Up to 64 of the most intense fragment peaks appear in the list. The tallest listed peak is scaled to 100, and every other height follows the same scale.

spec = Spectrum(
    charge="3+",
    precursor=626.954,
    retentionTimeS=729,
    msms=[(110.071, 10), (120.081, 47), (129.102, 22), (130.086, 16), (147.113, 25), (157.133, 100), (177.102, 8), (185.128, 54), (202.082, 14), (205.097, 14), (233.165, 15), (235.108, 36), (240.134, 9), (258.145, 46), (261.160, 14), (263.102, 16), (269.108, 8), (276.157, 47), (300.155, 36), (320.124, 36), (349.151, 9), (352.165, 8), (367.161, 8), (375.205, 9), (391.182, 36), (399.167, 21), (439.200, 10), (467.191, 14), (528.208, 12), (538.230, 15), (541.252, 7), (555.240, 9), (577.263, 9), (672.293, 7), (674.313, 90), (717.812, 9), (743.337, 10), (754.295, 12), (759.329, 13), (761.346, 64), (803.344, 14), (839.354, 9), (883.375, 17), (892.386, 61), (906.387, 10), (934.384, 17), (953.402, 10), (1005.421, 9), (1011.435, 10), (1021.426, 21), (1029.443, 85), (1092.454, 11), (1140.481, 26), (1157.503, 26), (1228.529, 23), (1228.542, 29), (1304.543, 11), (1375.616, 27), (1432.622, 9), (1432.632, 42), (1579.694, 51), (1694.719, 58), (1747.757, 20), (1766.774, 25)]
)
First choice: LADFGFAQHMSPWDEK [almost certain]
Formula: C86H119N21O25S
Calculated monoisotopic mass: 1877.8407 Da
Bonds covered: 14 of 15
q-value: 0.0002
Residues whose order the peaks leave open: L1-A2
Assignments: y1 147.113 | y2 276.157 | y3 391.182 | y4 577.263 | y5 674.313 | y6 761.346 | y7 892.386 | y8 1029.443 | y9 1157.503 | y10 1228.542 | y11 1375.616 | y12 1432.632 | y13 1579.694 | y14 1694.719 | b2 185.128 | b3 300.155 | y1-H2O 129.102 | y1-NH3 130.086 | y2-H2O 258.145 | y6-H2O 743.337 | y8-H2O 1011.435 | y9-NH3 1140.481 | y14-NH3++ 839.354 | y15-H2O 1747.757 | a2 157.133 | internal-FG-CO 177.102 | internal-FG 205.097 | internal-DF-CO 235.108 | internal-DF 263.102 | internal-HM 269.108 | internal-DFG 320.124 | internal-FGF 352.165 | internal-PWD 399.167 | internal-DFGF 467.191 | internal-PWDE 528.208 | H immonium 110.071 | F immonium 120.081

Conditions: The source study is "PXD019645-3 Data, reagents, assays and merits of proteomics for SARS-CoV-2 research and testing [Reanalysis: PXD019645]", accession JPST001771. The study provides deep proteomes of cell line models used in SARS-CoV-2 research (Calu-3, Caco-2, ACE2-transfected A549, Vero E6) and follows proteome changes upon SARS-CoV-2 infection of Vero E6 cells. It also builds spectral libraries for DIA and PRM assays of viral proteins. Cell lysates digested, peptides fractionated into many fractions (possibly stable isotope labelled), analysed by LC-MS/MS on an Orbitrap Fusion Lumos; reanalysed with MaxQuant. Sample conditions: material: cells. Cleavage enzyme: trypsin. Data were collected on Orbitrap Fusion Lumos.